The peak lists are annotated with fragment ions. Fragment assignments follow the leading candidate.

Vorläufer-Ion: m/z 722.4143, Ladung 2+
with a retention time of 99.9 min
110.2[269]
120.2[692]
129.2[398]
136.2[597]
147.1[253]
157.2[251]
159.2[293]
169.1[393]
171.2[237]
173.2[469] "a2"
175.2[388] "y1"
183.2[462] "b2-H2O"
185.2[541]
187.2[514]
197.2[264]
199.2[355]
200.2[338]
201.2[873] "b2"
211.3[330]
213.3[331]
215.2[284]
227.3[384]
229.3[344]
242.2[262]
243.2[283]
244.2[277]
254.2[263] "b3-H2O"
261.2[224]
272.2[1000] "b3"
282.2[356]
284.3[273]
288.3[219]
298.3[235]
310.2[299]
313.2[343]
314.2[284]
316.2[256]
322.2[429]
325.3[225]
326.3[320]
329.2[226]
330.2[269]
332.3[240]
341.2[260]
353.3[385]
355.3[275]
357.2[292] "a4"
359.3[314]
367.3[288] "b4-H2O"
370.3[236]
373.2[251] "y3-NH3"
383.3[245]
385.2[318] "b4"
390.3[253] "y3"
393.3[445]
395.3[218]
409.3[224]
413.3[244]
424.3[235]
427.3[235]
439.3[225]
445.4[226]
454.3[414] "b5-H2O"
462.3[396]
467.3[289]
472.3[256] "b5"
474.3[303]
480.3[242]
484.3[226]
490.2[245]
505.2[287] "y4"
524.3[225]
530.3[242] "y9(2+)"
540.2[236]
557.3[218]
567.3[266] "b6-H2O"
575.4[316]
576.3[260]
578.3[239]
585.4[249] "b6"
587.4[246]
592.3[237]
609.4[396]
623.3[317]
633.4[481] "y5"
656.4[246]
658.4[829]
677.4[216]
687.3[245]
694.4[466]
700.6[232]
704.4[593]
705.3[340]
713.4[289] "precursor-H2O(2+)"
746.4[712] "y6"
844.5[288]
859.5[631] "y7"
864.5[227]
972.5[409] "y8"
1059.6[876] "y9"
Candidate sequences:
* SLAISLILQDTNR [99%]
Modified residues: none
Chemical formula: C62H110N18O21
Error: +3.3 ppm
Share of listed intensity explained: 29%
Bonds covered: 10 of 12
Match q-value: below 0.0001
Order taken from the database: S1-L2, T11-N12

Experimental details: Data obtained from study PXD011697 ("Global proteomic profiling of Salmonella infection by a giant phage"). The biological material was derived from Salmonella phage SPN3US. Sample conditions: material: cells; medium: M9CA medium with glucose. The proteins underwent trypsin digestion. The instrument in this experiment was Orbitrap Fusion Lumos. Fragment tolerance: 0.5 m/z.